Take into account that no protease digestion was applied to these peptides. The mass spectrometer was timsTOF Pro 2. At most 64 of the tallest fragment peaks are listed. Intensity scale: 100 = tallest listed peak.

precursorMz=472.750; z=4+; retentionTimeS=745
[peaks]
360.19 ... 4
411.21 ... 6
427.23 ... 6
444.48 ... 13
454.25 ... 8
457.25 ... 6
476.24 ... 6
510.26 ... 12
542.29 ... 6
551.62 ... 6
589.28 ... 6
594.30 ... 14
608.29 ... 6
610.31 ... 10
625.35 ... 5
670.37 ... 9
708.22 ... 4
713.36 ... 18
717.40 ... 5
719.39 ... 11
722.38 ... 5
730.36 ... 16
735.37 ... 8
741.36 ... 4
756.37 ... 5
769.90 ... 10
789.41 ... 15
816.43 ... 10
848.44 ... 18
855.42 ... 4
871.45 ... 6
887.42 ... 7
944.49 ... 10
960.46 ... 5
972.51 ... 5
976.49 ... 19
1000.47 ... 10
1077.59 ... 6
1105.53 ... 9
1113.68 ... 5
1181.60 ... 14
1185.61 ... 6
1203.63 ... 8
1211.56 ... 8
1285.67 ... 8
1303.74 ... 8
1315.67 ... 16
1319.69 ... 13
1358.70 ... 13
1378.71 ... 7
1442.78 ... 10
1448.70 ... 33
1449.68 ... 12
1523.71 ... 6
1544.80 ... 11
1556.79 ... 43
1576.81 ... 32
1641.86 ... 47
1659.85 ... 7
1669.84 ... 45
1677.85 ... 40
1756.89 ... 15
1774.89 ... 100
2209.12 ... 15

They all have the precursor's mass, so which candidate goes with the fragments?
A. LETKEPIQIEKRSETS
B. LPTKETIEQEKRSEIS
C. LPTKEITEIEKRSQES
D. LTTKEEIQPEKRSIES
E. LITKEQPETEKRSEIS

Answer B: LPTKETIEQEKRSEIS. Count of matched b and y ions: 4 for A, 10 for B, 7 for C, 4 for D and 5 for E.

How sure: 0.99
Annotation:
m/z 444.48: y15(4+)
m/z 670.37: b6
m/z 719.39: y6
m/z 848.44: y7
m/z 944.49: precursor(2+)
m/z 976.49: y8
m/z 1105.53: y9
m/z 1448.70: y12
m/z 1576.81: y13
m/z 1641.86: a14
m/z 1669.84: b14
m/z 1677.85: y14
m/z 1756.89: y15-H2O
m/z 1774.89: y15